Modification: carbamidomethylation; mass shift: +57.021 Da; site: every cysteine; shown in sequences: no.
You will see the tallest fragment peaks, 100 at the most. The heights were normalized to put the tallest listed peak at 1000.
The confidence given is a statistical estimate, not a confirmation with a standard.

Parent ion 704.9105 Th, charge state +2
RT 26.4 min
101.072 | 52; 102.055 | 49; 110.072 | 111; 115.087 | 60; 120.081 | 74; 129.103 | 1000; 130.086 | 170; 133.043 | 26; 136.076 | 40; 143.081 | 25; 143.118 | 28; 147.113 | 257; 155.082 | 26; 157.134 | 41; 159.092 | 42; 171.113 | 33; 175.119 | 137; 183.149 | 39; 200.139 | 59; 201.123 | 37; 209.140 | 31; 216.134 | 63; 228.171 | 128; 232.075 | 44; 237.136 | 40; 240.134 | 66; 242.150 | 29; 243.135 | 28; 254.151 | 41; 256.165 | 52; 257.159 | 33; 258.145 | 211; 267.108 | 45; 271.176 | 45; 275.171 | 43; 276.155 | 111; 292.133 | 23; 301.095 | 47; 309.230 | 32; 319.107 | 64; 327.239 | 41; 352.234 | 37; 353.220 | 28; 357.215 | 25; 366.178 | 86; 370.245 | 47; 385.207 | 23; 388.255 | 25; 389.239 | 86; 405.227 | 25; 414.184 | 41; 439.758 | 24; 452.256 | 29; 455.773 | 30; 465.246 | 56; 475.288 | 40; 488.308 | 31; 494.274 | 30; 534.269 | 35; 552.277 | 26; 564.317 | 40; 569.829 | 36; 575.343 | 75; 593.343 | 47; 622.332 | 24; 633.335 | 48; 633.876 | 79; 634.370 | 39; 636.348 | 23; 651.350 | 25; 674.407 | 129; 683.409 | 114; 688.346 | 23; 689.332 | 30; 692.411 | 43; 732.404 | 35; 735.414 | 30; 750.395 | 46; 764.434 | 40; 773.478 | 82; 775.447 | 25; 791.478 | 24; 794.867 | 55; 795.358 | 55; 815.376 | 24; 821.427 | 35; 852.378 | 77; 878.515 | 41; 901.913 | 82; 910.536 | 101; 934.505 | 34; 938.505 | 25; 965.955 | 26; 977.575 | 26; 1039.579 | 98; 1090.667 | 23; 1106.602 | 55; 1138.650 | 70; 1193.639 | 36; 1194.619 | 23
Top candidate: (+43.01)-VKVEHVVSVLEK 99%
Mods: carbamylation on the N-terminus | Calculated monoisotopic mass: 1407.8086 Da | Explained intensity: 53% | Taxon: Homo sapiens | Observed mass: 1407.806 Da | Order not fixed by the main ion series: none
Labelled peaks:
- 147.113: y1
- 276.155: y2
- 389.239: y3
- 488.308: y4
- 575.343: y5
- 674.407: y6
- 773.478: y7
- 910.536: y8
- 455.773: y8++
- 1039.579: y9
- 1138.650: y10
- 569.829: y10++
- 633.876: y11++
- 143.081: b1
- 271.176: b2
- 370.245: b3
- 636.348: b5
- 735.414: b6
- 129.103: y1-H2O
- 130.086: y1-NH3
- 258.145: y2-H2O
- 254.151: b2-NH3
- 352.234: b3-H2O
- 353.220: b3-NH3
- 452.256: b8-H2O++
- 115.087: a1
- 357.215: int KVE
- 366.178: int VEH
- 465.246: int VEHV
- 494.274: int KVEH
- 102.055: E immonium
- 110.072: H immonium

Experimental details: Material from Homo sapiens was analysed. Sample conditions: material: lung tissue; clinical group: lung squamous cell carcinoma tumor; method: label-free LC-MS/MS, Q Exactive, basic reversed-phase fractionation; fraction: bRPLC fraction 09. Protease: trypsin. Acquired with HCD fragmentation.